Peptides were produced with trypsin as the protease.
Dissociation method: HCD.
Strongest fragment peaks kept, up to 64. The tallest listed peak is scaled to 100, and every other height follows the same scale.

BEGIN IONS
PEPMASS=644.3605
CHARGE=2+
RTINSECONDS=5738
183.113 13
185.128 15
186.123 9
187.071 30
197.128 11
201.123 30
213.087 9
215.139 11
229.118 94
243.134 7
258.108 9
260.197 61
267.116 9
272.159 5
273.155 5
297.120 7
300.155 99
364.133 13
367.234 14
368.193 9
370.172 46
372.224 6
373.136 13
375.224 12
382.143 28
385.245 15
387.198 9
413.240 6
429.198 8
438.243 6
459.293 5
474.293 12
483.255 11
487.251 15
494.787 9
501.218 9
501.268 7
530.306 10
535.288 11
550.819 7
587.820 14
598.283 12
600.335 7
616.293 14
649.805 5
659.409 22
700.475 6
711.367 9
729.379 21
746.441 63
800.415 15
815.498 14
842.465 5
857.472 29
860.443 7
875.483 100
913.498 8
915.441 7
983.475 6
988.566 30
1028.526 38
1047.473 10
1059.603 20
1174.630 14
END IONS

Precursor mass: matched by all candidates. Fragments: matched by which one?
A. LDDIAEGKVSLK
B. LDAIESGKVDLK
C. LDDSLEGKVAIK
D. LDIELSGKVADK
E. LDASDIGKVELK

Selected: B, LDAIESGKVDLK. The matched b and y ions number 7 for A, 18 for B, 7 for C, 5 for D and 11 for E.

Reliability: firm, 99%
Annotation:
* 185.128 = internal AI
* 186.123 = internal GK
* 187.071 = internal DA
* 201.123 = a2
* 215.139 = internal IE-CO
* 229.118 = b2
* 243.134 = internal IE
* 260.197 = y2
* 272.159 = a3
* 273.155 = internal SGK
* 300.155 = b3
* 372.224 = internal SGKV
* 375.224 = y3
* 385.245 = a4
* 413.240 = b4
* 429.198 = internal DAIE
* 438.243 = y8^2+
* 474.293 = y4
* 494.787 = y9^2+
* 530.306 = y10^2+
* 587.820 = y11^2+
* 659.409 = y6
* 746.441 = y7
* 857.472 = y8-H2O
* 875.483 = y8
* 913.498 = b9
* 988.566 = y9
* 1028.526 = b10
* 1059.603 = y10
* 1174.630 = y11